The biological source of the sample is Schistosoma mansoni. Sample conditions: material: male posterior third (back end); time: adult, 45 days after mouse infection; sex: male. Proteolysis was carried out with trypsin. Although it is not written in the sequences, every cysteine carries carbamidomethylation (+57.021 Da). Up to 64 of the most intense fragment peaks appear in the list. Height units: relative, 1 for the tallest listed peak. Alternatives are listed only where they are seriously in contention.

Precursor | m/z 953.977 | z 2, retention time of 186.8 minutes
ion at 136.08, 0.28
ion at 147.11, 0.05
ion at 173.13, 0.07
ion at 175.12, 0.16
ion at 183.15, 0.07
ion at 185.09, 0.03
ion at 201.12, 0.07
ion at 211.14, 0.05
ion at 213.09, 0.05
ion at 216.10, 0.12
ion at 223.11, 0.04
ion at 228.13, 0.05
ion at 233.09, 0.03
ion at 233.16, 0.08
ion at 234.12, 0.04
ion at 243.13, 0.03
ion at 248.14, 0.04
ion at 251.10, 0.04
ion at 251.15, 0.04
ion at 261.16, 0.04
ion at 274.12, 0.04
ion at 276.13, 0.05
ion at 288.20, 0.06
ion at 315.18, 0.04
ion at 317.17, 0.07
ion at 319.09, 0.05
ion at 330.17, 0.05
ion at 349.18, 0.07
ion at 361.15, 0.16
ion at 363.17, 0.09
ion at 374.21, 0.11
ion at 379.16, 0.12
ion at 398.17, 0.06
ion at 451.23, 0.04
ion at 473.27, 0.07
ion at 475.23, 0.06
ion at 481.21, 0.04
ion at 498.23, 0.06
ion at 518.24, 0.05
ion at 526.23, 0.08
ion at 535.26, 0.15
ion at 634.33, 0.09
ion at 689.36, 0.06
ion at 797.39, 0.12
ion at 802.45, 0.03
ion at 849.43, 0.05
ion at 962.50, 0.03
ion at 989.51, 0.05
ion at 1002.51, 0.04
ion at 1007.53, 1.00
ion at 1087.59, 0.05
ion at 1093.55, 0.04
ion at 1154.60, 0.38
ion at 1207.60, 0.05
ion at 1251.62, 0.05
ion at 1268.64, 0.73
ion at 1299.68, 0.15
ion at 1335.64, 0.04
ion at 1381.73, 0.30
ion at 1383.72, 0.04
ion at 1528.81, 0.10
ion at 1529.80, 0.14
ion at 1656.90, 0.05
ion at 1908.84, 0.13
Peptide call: YSQFINFPIYVWSSR - almost certain
Chemical formula: C93H127N21O23
Cleavages seen: 11 of 14
Neutral mass: 1905.939 Da
Marked peaks:
175.12  y1
349.18  y3
535.26  y4
634.33  y5
797.39  y6
1007.53  y8
1154.60  y9
1268.64  y10
1381.73  y11
251.10  b2
379.16  b3
526.23  b4
518.24  y4-NH3
1251.62  y10-NH3
233.09  b2-H2O
361.15  b3-H2O
223.11  a2
498.23  a4
183.15  int PI-CO
211.14  int PI
216.10  int SQ
228.13  int IN
233.16  int FI-CO
248.14  int QF-CO
261.16  int FI
274.12  int WS
276.13  int QF
363.17  int SQF
374.21  int PIY
473.27  int PIYV
136.08  imm(Y)